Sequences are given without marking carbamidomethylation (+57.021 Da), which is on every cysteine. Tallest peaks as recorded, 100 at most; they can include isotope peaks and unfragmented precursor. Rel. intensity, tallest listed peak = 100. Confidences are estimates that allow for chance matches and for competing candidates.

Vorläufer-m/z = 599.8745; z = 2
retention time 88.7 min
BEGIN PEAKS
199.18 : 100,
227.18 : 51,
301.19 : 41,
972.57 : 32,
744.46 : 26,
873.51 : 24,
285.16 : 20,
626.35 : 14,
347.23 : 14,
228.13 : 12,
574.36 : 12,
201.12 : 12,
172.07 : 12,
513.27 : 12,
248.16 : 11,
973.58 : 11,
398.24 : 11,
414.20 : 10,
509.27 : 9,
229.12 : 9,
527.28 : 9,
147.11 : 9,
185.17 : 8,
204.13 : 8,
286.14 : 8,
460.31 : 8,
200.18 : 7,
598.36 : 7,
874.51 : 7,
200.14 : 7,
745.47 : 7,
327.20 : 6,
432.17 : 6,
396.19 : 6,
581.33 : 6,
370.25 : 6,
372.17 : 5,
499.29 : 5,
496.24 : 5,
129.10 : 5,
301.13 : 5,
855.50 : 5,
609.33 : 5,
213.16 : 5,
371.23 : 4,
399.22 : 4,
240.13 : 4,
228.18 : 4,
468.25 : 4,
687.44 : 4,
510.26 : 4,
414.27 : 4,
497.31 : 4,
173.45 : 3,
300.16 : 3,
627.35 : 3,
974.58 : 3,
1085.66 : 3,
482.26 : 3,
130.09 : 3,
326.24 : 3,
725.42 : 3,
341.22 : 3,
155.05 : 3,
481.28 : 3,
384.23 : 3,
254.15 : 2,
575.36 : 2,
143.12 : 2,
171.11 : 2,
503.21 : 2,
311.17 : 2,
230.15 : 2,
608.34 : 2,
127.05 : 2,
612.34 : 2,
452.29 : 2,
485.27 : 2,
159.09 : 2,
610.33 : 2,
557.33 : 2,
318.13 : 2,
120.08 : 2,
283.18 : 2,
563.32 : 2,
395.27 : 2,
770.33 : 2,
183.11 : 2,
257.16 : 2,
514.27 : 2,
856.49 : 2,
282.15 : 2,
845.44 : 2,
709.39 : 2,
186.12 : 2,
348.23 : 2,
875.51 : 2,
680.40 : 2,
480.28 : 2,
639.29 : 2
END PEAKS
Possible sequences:
#1 IIVEGINIVTK, very high, 99%
Modifications: none | Elemental formula: C55H99N13O16 | Error: +1.0 ppm | Backbone bonds with an ion: 10 of 10 | Source protein: Large ribosomal subunit protein uL24 (rplX, Q8RIG6) | Taxon: Fusobacterium nucleatum | Measured neutral mass: 1197.734 Da | Residues whose order the peaks leave open: none
Interpreted peaks:
- y1, 147.11
- y2, 248.16
- y3, 347.23
- y4, 460.31
- y5, 574.36
- y6, 687.44
- y7, 744.46
- y8, 873.51
- y9, 972.57
- y10, 1085.66
- b2, 227.18
- b3, 326.24
- y1-H2O, 129.10
- y1-NH3, 130.09
- y2-H2O, 230.15
- y5-NH3, 557.33
- y8-H2O, 855.50
- a2, 199.18
- int(GI-CO), 143.12
- int(GI), 171.11
- int(VT-H2O), 183.11
- int(IV-CO), 185.17
- int(IN-CO), 200.14
- int(VT), 201.12
- int(IV), 213.16
- int(IN), 228.13
- int(VE), 229.12
- int(EGI-H2O), 282.15
- int(GIN), 285.16
- int(VEG), 286.14
- int(EGI), 300.16
- int(NIV), 327.20
- int(INI), 341.22
- int(GINI), 398.24
- int(IVEG), 399.22
- int(EGIN), 414.20
- a2 13C, 200.18
- b2 13C, 228.18
- y3 13C, 348.23
- y5 13C, 575.36
- y7 13C, 745.47
- y8-H2O 13C, 856.49
- y8 13C, 874.51
- y8 13C2, 875.51
- y9 13C, 973.58
- y9 13C2, 974.58

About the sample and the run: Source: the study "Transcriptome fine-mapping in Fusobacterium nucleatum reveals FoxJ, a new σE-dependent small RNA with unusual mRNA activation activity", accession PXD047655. The sample originates from Fusobacterium nucleatum subsp. nucleatum ATCC 23726. Sample details: strain: ATCC 23726; material: cells; genome: NZ_CP028109.1. The protease here was trypsin. Instrument and fragmentation method: Orbitrap Fusion, HCD.